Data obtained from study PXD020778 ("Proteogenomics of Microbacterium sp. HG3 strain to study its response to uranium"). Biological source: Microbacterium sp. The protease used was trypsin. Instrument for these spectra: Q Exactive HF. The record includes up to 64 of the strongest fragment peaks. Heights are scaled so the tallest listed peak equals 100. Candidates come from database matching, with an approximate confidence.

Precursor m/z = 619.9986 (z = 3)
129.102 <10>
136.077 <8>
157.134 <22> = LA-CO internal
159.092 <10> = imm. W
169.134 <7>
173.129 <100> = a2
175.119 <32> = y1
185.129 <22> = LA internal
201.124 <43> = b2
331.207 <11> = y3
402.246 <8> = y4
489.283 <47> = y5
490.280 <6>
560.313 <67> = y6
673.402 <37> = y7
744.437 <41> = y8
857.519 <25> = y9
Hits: {"SLAGAEWNTAIALASAGVR": "confident, 99%"}
Formula: C81H132N24O26
Calculated mass: 1856.9745 Da
Error: -0.3 ppm
Intensity explained: 94%
Order taken from the database: S1-L2, A3-A10, G17-V18